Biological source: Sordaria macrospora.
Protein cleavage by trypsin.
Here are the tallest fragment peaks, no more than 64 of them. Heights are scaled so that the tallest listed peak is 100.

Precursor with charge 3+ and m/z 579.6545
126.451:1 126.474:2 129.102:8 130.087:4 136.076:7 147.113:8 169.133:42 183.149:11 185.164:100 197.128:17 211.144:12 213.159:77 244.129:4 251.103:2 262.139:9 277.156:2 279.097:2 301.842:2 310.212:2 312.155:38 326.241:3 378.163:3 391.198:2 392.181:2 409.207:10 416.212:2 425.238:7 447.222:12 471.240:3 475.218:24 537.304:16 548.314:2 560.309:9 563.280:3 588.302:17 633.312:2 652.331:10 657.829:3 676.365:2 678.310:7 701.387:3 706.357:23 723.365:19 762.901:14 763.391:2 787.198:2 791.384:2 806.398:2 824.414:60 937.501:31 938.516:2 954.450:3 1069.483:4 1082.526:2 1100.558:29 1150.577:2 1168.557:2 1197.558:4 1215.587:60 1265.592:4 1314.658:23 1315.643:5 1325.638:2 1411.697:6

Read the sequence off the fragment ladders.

Since the precursor at m/z 579.6545 has charge 3+, its neutral mass is 1735.942 Da.

Start at 19.018 (water plus a proton) and follow the y series from the C-terminus:
y1 147.113: +128.095 = K
y2 262.139: +115.026 = D
y3 409.207: +147.068 = F
y4 537.304: +128.097 = K
y5 652.331: +115.027 = D
y6 723.365: +71.034 = A
y7 824.414: +101.049 = T
y8 937.501: +113.087 = L/I
y9 1100.558: +163.057 = Y
y10 1215.587: +115.029 = D
y11 1314.658: +99.071 = V
y12 1411.697: +97.039 = P
From the final y ion to the full peptide (MH+): 325.25 = residues not identified by this step

b series (read from the N-terminus; start 1.007, a proton):
b2 213.159: +212.152 = a gap, perhaps L/I + V
b3 326.241: +113.082 = L/I

What the steps support is [gap 212.152]LPVDYLTADKFDK; they leave the rest open. Any L could be I.

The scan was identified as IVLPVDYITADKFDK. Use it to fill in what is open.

212.152: IV, 212.152 by calculation
Its calculated mass is 1735.940 Da, and the precursor gives 1735.942.

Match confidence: 99%
Labelled peaks: 147.11 (y1); 262.14 (y2); 409.21 (y3); 537.30 (y4); 652.33 (y5); 723.37 (y6); 824.41 (y7); 937.50 (y8); 1100.56 (y9); 1215.59 (y10); 1314.66 (y11); 657.83 (y11++); 1411.70 (y12); 706.36 (y12++); 471.24 (y12+++); 762.90 (y13++); 213.16 (b2); 326.24 (b3); 129.10 (y1-H2O); 130.09 (y1-NH3); 244.13 (y2-H2O); 391.20 (y3-H2O); 392.18 (y3-NH3); 806.40 (y7-H2O); 185.16 (a2); 169.13 (internal PV-CO); 183.15 (internal LP-CO); 197.13 (internal PV); 211.14 (internal LP); 251.10 (internal DY-CO); 277.16 (internal YI); 279.10 (internal DY); 310.21 (internal VLP); 312.16 (internal PVD); 378.16 (internal VDY); 416.21 (internal TADK); 425.24 (internal LPVD); 475.22 (internal PVDY); 588.30 (internal PVDYI); 136.08 (immonium Y)